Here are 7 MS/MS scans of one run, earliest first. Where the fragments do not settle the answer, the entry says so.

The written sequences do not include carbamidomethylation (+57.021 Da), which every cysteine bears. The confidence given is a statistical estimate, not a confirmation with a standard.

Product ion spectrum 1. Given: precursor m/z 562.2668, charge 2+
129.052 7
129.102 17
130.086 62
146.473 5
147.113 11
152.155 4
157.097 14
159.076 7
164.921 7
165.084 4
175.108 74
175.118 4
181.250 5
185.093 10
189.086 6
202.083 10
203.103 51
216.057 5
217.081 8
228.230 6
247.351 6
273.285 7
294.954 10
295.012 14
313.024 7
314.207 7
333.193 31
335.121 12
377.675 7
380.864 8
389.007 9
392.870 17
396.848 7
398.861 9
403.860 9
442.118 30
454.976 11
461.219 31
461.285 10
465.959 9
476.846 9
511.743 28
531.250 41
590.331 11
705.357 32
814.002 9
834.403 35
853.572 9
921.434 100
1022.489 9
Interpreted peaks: 147.113 = y1, 333.193 = y2, 461.285 = y3, 590.331 = y4, 705.357 = y5, 834.403 = y6, 921.434 = y7, 461.219 = y7(2+), 1022.489 = y8, 511.743 = y8(2+), 203.103 = b2, 129.102 = y1-18, 130.086 = y1-17, 185.093 = b2-18, 175.108 = a2, 189.086 = int(TS), 217.081 = int(SE)
Sequences that fit: {"TTSEDEKWK": 0.99}
Precursor error: -0.2 ppm; Precursor neutral mass: 1122.519 Da; Residues whose order the peaks leave open: none

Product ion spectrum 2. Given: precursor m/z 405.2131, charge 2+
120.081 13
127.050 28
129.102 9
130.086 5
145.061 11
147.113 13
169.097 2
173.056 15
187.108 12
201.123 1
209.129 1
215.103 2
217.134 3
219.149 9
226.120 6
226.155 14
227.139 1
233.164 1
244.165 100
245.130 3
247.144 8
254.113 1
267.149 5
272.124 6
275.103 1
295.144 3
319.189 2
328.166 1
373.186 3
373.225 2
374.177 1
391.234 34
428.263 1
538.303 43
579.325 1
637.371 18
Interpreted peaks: 147.113 = y1, 244.165 = y2, 391.234 = y3, 538.303 = y4, 637.371 = y5, 319.189 = y5(2+), 173.056 = b2, 272.124 = b3, 129.102 = y1-18, 130.086 = y1-17, 226.155 = y2-18, 227.139 = y2-17, 373.225 = y3-18, 254.113 = b3-18, 145.061 = a2, 187.108 = int(DV-28), 215.103 = int(DV), 217.134 = int(FP-28), 219.149 = int(VF-28), 245.130 = int(FP), 247.144 = int(VF), 267.149 = int(FF-28), 295.144 = int(FF), 120.081 = F immonium
Sequences that fit: {"GDVFFPK": 0.99}
Precursor error: -0.4 ppm; Precursor neutral mass: 808.412 Da; Residues whose order the peaks leave open: G1-D2

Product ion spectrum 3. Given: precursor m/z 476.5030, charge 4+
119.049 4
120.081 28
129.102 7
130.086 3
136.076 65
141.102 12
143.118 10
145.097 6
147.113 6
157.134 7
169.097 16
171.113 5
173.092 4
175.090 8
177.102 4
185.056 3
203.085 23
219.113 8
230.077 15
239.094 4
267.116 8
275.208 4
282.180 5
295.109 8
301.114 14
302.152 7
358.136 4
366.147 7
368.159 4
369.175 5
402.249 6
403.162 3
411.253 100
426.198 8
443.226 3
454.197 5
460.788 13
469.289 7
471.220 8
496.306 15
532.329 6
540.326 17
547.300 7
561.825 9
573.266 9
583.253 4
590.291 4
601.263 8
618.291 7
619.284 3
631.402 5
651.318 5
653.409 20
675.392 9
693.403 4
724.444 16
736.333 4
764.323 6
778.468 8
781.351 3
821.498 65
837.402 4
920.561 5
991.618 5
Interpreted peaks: 147.113 = y1, 275.208 = y2, 469.289 = y4, 540.326 = y5, 653.409 = y6, 724.444 = y7, 821.498 = y8, 411.253 = y8(2+), 920.561 = y9, 460.788 = y9(2+), 496.306 = y10(2+), 561.825 = y11(2+), 230.077 = b2, 301.114 = b3, 471.220 = b5, 618.291 = b6, 781.351 = b7, 129.102 = y1-18, 130.086 = y1-17, 454.197 = b5-17, 601.263 = b6-17, 764.323 = b7-17, 443.226 = a5, 590.291 = a6, 141.102 = int(PA-28), 143.118 = int(IG-28), 169.097 = int(PA), 171.113 = int(IG), 175.090 = int(MA-28), 203.085 = int(MA), 267.116 = int(YM-28), 282.180 = int(PAL), 295.109 = int(YM), 302.152 = int(MAV), 366.147 = int(YMA), 368.159 = int(GFY), 547.300 = int(PALAGH), 120.081 = F immonium, 136.076 = Y immonium
Sequences that fit: {"DNAIGFYMAVPALAGHKK": 0.99}
Precursor error: +0.4 ppm; Precursor neutral mass: 1901.983 Da; Residues whose order the peaks leave open: D1-N2, I4-G5, G15-H16

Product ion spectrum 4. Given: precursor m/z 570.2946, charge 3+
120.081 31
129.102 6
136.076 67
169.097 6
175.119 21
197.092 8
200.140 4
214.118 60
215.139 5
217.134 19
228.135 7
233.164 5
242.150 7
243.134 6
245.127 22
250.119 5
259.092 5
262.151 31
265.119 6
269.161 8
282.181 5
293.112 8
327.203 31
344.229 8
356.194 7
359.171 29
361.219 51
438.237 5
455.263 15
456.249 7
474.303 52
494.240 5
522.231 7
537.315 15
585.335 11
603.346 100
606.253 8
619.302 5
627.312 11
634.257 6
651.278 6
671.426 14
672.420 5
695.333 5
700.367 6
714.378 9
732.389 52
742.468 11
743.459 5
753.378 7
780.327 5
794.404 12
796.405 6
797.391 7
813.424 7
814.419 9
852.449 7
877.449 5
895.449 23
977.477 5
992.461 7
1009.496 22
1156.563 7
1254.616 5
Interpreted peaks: 175.119 = y1, 262.151 = y2, 361.219 = y3, 474.303 = y4, 603.346 = y5, 732.389 = y6, 895.449 = y7, 1009.496 = y8, 1156.563 = y9, 627.312 = y10(2+), 214.118 = b2, 327.203 = b3, 455.263 = b4, 813.424 = b7, 245.127 = y2-17, 585.335 = y5-18, 714.378 = y6-18, 877.449 = y7-18, 992.461 = y8-17, 197.092 = b2-17, 438.237 = b4-17, 796.405 = b7-17, 200.140 = int(NL-28), 215.139 = int(EI-28), 228.135 = int(NL), 242.150 = int(LQ), 243.134 = int(EI), 259.092 = int(EE), 265.119 = int(YE-28), 293.112 = int(YE), 356.194 = int(NLQ), 359.171 = int(PFN), 522.231 = int(PFNY), 651.278 = int(PFNYE), 120.081 = F immonium, 136.076 = Y immonium
Sequences that fit: {"VNLQPFNYEEIVSR at M+1": 0.90}
Precursor neutral mass: 1707.862 Da (M+1 peak); Residues whose order the peaks leave open: V1-N2

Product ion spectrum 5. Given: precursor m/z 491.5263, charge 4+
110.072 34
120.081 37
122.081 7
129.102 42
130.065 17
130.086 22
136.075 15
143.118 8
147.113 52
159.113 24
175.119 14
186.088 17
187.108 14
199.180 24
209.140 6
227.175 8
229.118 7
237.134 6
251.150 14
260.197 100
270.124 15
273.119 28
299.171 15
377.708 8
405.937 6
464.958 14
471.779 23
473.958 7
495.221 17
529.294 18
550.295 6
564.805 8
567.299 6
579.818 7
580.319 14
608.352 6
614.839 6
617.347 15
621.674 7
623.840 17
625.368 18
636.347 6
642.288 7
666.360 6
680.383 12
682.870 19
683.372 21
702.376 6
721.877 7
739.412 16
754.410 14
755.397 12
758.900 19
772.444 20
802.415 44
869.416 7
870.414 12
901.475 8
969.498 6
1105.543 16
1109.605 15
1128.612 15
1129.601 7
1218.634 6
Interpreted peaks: 147.113 = y1, 260.197 = y2, 617.347 = y5, 754.410 = y6, 377.708 = y6(2+), 901.475 = y7, 1128.612 = y10, 564.805 = y10(2+), 682.870 = y12(2+), 739.412 = y13(2+), 621.674 = y17(3+), 187.108 = b2, 129.102 = y1-18, 130.086 = y1-17, 159.113 = a2, 273.119 = int(SGQ), 299.171 = int(GQI), 495.221 = int(HLED), 110.072 = H immonium, 120.081 = F immonium, 683.372 = y12(2+) isotope
Sequences that fit: {"VSGQILHVGGLFHLEDIK at M+1": 0.90}
Precursor neutral mass: 1962.076 Da (M+1 peak); Residues whose order the peaks leave open: G3-I5, H7-V8, G9-L11, L14-D16

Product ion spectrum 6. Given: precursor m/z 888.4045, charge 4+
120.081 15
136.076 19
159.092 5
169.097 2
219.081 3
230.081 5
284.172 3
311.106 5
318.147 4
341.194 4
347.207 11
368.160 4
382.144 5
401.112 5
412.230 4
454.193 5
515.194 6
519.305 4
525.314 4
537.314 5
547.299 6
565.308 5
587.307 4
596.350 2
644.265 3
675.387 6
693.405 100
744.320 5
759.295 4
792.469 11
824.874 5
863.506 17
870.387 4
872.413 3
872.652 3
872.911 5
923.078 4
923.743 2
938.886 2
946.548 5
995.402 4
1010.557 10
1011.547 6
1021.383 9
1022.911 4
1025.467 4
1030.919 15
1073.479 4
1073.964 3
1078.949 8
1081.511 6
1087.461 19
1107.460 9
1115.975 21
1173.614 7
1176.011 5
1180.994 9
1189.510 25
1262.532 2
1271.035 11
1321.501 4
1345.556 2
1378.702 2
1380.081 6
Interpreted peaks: 284.172 = y2, 341.194 = y3, 412.230 = y4, 525.314 = y5, 596.350 = y6, 693.405 = y7, 347.207 = y7(2+), 792.469 = y8, 863.506 = y9, 1010.557 = y10, 1173.614 = y11, 587.307 = y11(2+), 644.265 = b5, 759.295 = b6, 1021.383 = b8, 1321.501 = b10, 995.402 = b16(2+), 1030.919 = b17(2+), 1087.461 = b18(2+), 1115.975 = b19(2+), 744.320 = b19(3+), 1189.510 = b20(2+), 1271.035 = b21(2+), 1380.081 = b23(2+), 946.548 = y10-64, 1078.949 = b18-17(2+), 1107.460 = b19-17(2+), 1180.994 = b20-17(2+), 1262.532 = b21-17(2+), 872.413 = parent-64(4+), 169.097 = int(PA), 219.081 = int(M[Oxidation]A), 311.106 = int(YM[Oxidation]), 318.147 = int(M[Oxidation]AV), 368.160 = int(GFY), 382.144 = int(YM[Oxidation]A), 515.194 = int(GFYM[Oxidation]), 547.299 = int(PALAGH), 120.081 = F immonium, 136.076 = Y immonium, 159.092 = W immonium
Sequences that fit: {"QDREDDFDWNPADRDNAIGFYM[Oxidation]AVPALAGHK": 0.98}
Precursor error: -3.3 ppm; Precursor neutral mass: 3549.589 Da; Residues whose order the peaks leave open: Q1-D5, F7-D8, W9-N10, P11-N16, H30-K31

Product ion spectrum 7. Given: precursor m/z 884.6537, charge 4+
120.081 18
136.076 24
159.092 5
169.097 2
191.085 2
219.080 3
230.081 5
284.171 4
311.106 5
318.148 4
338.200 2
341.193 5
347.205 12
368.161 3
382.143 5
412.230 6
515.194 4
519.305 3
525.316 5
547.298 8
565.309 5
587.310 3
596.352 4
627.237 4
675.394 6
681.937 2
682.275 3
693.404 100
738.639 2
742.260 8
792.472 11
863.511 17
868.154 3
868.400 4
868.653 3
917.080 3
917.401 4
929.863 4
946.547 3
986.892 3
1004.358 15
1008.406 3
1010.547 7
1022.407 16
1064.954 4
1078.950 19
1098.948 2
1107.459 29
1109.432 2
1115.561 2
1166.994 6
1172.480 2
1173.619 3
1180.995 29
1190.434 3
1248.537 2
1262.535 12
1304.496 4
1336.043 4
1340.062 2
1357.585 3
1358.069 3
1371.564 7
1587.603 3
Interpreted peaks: 284.171 = y2, 341.193 = y3, 412.230 = y4, 525.316 = y5, 596.352 = y6, 693.404 = y7, 347.205 = y7(2+), 792.472 = y8, 863.511 = y9, 627.237 = b5-18, 742.260 = b6-18, 1004.358 = b8-18, 1190.434 = b9-18, 1587.603 = b13-18, 929.863 = b15-18(2+), 986.892 = b16-18(2+), 1022.407 = b17-18(2+), 1078.950 = b18-18(2+), 1107.459 = b19-18(2+), 1180.995 = b20-18(2+), 1262.535 = b21-18(2+), 169.097 = int(PA), 368.161 = int(GFY), 547.298 = int(PALAGH), 120.081 = F immonium, 136.076 = Y immonium, 159.092 = W immonium
Sequences that fit: {"Q[Deamidated]DREDDFDWNPADRDNAIGFYMAVPALAGHK": 0.50, "QDREDDFDWNPADRDN[Deamidated]AIGFYMAVPALAGHK": 0.25, "QDREDDFDWN[Deamidated]PADRDNAIGFYMAVPALAGHK": 0.10}
The peaks do not settle the modification site.
Precursor neutral mass: 3534.586 Da

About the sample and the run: The material is from Homo sapiens. enzyme=trypsin. The fragmentation method was HCD.